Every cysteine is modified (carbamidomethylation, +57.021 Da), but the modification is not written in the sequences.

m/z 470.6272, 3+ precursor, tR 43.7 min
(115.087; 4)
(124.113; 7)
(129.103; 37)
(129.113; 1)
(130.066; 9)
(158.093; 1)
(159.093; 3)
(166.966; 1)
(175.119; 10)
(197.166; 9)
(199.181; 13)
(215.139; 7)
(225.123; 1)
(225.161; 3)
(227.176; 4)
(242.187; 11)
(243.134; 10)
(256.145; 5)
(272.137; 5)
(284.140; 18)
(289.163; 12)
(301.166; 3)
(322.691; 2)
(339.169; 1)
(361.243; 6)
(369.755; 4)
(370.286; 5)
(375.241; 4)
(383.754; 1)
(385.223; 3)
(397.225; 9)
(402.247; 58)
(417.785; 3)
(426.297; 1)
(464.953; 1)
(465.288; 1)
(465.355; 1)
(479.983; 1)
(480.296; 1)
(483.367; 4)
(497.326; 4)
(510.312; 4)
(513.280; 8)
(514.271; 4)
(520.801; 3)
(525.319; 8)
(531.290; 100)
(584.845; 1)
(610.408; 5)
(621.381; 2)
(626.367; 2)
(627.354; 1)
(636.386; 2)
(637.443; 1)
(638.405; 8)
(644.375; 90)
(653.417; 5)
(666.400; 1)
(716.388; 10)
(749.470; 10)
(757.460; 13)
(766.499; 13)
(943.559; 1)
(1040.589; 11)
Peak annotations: 129.113 (Imm-R); 158.093 (y1-NH3+); 159.093 (Imm-W); 175.119 (y1+); 199.181 (internal LL-CO); 215.139 (internal LE-CO); 225.123 (internal LE-H2O); 225.161 (b2-NH3+); 227.176 (internal LL); 242.187 (b2+); 243.134 (internal LE); 256.145 (internal PW-CO); 272.137 (y2-NH3+); 284.140 (internal PW); 289.163 (y2+); 322.691 (y5++); 370.286 (b3+); 375.241 (b6-NH3++); 383.754 (b6++); 385.223 (y3-NH3+); 397.225 (internal PWL); 402.247 (y3+); 464.953 (precursor-NH3+++); 465.288 (precursor-NH3+++ iso1); 510.312 (internal PWLL); 513.280 (y4-H2O+); 520.801 (y8++); 525.319 (internal LKPW); 531.290 (y4+); 584.845 (y9++); 626.367 (y5-H2O+); 627.354 (y5-NH3+); 636.386 (b5-NH3+); 644.375 (y5+); 653.417 (b5+); 749.470 (b6-NH3+); 757.460 (y6+); 766.499 (b6+); 1040.589 (y8+)
First choice: KLKPWLLEINR (0.99)
Modifications: none; Elemental formula: C67H112N18O15; Protein: Tubulin polyglutamylase TTLL7 (TTLL7, Q6ZT98); Residues: 342-352; Measured neutral mass: 1408.860 Da; Order taken from the database: K1-L2, P4-W5

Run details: Organism(s): Homo sapiens. Peptides were generated by digestion with trypsin. Fragmentation was carried out by HCD.